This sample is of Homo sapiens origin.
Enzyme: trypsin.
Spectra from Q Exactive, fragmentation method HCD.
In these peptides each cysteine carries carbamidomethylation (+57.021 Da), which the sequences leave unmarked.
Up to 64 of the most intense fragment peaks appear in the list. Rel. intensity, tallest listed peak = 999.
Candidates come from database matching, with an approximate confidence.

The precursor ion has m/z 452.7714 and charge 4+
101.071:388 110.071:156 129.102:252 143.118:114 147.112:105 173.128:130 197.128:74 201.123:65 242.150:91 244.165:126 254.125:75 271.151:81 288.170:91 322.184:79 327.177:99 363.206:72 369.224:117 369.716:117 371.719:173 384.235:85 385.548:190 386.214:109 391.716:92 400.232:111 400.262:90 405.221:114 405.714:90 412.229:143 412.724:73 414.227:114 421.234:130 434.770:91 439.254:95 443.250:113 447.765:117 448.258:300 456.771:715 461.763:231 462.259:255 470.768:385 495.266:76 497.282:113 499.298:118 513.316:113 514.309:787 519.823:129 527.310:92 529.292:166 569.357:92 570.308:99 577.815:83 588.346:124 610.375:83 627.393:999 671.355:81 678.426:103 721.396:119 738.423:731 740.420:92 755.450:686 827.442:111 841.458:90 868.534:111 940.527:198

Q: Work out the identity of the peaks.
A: 147.112 = y1+, 244.165 = y2+, 400.262 = y3+, 514.309 = y4+, 627.393 = y5+, 755.450 = y6+, 868.534 = y7+, 434.770 = y7++, 519.823 = y9++, 569.357 = y10++, 570.308 = b5+, 671.355 = b6+, 827.442 = b8+, 414.227 = b8++, 940.527 = b9+, 470.768 = b9++, 527.310 = b10++, 129.102 = y1-H2O+, 497.282 = y4-NH3+, 738.423 = y6-NH3+, 369.716 = y6-NH3++, 327.177 = b6-H2O++, 405.221 = b8-H2O++, 405.714 = b8-NH3++, 461.763 = b9-H2O++, 462.259 = b9-NH3++, 173.128 = internal-TV-CO, 201.123 = internal-TV, 242.150 = internal-IQ, 271.151 = internal-NR, 384.235 = internal-LNR, 101.071 = imm Q

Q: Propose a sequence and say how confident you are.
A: RGKNNTVGLIQLNRPK (99%)

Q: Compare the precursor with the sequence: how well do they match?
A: The theoretical m/z is 452.7708, which gives an error of +1.4 ppm.

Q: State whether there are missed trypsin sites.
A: 2 found, after R1 and K3.

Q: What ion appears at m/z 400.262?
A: m/z: 400.262 | Ion: y3+ | Description: the last 3 residues (RPK), charge 1+